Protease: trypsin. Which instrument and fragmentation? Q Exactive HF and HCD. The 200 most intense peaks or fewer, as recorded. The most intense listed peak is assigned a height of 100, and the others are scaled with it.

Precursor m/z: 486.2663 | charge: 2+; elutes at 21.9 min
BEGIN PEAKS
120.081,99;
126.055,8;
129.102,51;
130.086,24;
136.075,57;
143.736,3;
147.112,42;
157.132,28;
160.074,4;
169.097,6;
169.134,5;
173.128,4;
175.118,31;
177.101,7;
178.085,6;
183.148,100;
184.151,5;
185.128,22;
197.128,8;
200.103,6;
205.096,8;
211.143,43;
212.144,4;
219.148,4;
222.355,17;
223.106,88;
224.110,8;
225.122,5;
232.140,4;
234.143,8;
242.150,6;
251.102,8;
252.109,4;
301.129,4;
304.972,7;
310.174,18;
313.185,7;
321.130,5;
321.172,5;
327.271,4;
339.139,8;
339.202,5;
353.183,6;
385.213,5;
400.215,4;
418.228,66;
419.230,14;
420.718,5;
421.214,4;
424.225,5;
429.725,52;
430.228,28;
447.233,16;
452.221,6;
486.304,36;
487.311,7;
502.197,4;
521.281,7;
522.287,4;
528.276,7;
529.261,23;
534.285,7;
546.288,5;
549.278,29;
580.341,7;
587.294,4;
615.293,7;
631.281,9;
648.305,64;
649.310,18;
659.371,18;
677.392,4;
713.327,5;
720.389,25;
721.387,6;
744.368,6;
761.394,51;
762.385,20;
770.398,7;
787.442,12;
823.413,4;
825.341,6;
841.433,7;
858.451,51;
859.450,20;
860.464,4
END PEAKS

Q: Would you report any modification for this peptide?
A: No, there is none to report.

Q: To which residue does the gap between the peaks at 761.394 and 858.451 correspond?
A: A residue mass of 97.053, that of proline (P), matches the observed gap of 97.057.

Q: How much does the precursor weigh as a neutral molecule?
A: 970.518 Da. Working: subtract the proton mass 1.00728 from the m/z, then multiply by 2.

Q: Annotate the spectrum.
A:
147.112  y1 +K
310.174  y2 +Y
447.233  y3 +H
648.305  y5 +SN
761.394  y6 +L
858.451  y7 +P
429.725  y7 2+
211.143  b2 +IP
129.102  y1-H2O
130.086  y1-NH3
631.281  y5-NH3
744.368  y6-NH3
420.718  y7-H2O 2+
421.214  y7-NH3 2+
183.148  a2
252.109  internal-NH
301.129  internal-HY
321.130  internal-SNH-H2O
339.139  internal-SNH
452.221  internal-LSNH
549.278  internal-PLSNH
136.075  imm. Y
184.151  a2 isotope
430.228  y7 2+ isotope
649.310  y5 isotope
859.450  y7 isotope

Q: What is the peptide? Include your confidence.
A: IPLSNHYK (99%)

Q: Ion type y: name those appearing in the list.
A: y1, y2, y3, y5, y6 and y7.

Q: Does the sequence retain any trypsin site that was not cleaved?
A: It has none.